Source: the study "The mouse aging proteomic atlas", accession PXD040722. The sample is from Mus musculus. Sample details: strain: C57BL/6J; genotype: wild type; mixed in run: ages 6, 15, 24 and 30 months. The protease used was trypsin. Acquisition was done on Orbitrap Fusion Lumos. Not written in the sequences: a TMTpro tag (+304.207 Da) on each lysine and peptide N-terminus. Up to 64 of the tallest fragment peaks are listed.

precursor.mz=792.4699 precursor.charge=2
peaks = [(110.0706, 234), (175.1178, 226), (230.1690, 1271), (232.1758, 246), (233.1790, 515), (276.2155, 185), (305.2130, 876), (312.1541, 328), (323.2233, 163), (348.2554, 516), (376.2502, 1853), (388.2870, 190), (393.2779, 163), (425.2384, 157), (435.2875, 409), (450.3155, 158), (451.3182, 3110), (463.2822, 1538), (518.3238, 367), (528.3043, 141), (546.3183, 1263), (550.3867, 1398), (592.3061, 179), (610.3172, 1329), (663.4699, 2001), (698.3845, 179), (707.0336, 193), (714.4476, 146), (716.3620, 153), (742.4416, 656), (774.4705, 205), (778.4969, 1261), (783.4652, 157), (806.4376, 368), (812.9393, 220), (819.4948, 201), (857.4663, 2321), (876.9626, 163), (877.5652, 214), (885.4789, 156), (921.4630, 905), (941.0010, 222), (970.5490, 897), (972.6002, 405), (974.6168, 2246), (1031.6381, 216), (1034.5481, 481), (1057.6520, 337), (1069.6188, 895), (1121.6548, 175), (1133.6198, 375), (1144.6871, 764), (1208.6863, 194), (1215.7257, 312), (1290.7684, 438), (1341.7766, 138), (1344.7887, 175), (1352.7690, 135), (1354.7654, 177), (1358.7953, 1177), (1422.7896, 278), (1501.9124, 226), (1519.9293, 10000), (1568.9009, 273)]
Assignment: ASM(ox)PVDIVK
Match confidence: confident
Calculated mass: 1582.9250 Da | Precursor error: +0.2 ppm | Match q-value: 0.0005 | Protein match: Mitochondrial 2-oxoglutarate/malate carrier protein (Slc25a11, Q9CR62) | Protein positions: 236-244 | Species: Mus musculus | Precursor neutral mass: 1582.925 Da | Peptide ends: one end was not made by the enzyme
Interpreted peaks: {"305.21": "cleaved tag", "312.15": "int(PVD)", "348.26": "a1+", "376.25": "b1+", "425.24": "int(PVDI)", "435.29": "a2+", "451.32": "y1+", "463.28": "b2+", "546.32": "b3-CH4SO+", "550.39": "y2+", "592.31": "b3-H2O+", "610.32": "b3+", "663.47": "y3+", "742.44": "b5-CH4SO+", "778.50": "y4+", "783.47": "prec-H2O++", "806.44": "b5+", "857.47": "b6-CH4SO+", "877.57": "y5+", "921.46": "b6+", "970.55": "b7-CH4SO+", "974.62": "y6+", "1034.55": "b7+", "1057.65": "y7-CH4SO+", "1069.62": "b8-CH4SO+", "1121.65": "y7+", "1133.62": "b8+", "1144.69": "y8-CH4SO+", "1208.69": "y8+"}